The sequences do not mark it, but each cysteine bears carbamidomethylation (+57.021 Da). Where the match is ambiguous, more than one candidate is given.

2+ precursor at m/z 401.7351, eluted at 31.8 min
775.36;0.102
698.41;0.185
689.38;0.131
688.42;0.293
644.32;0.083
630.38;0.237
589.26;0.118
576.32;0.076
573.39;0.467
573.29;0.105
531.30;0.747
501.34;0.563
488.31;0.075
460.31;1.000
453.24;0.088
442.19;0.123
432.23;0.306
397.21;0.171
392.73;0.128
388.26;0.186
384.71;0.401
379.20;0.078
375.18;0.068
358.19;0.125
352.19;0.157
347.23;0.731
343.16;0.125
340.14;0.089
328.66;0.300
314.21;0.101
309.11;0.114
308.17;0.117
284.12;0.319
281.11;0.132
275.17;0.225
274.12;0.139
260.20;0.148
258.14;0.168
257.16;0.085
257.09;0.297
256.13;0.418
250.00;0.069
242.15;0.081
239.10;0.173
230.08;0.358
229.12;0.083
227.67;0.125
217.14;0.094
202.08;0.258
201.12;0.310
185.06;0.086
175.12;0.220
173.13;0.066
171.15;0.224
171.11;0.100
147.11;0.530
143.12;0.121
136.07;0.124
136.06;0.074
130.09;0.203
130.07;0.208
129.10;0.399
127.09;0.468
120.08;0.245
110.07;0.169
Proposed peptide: NDLISIK
How sure: 0.99
Mods: none
Monoisotopic mass: 801.4596 Da
Matched intensity: 33%
Bonds covered: 6 of 6
Peak identities: 129.10 -> y1-H2O+; 130.09 -> y1-NH3+; 147.11 -> y1+; 202.08 -> a2+; 230.08 -> b2+; 260.20 -> y2+; 314.21 -> int LIS; 343.16 -> b3+; 347.23 -> y3+; 392.73 -> prec-H2O++; 460.31 -> y4+; 573.39 -> y5+; 688.42 -> y6+

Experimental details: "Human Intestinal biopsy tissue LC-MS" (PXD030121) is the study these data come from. The biological source of the sample is Homo sapiens. Sample conditions: material: colon biopsy tissue; clinical group: severe ulcerative colitis; treatment: none (no infliximab history). The proteins were cleaved with trypsin. Data were collected with HCD fragmentation on Orbitrap Exploris 480.